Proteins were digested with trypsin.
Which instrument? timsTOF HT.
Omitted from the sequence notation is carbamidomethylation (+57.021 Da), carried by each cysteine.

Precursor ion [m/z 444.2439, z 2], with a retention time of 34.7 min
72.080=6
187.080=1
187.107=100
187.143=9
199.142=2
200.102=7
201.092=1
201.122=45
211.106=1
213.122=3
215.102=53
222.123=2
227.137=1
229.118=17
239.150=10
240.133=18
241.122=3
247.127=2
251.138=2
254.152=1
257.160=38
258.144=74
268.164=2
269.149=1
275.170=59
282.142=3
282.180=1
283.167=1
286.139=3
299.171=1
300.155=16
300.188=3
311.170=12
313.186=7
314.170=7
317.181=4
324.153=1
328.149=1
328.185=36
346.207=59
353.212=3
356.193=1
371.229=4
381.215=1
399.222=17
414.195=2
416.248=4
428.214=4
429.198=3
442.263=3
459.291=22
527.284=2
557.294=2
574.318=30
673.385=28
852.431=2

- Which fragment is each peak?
  y2 275.170 | y3 346.207 | y4 459.291 | y5 574.318 | y6 673.385 | b2 215.102 | b3 314.170 | b4 429.198 | y2-18 257.160 | y2-17 258.144 | y4-17 442.263 | y5-17 557.294 | a2 187.107 | int. VV 199.142 | int. AQ 200.102 | int. DL-28 201.122 | int. DL 229.118 | int. DLA 300.155 | int. LAQ 313.186 | int. VDL 328.185 | int. VDLA 399.222 | int. DLAQ 428.214 | imm(V) 72.080

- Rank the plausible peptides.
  {"DVVDLAQK": "high, 99%"}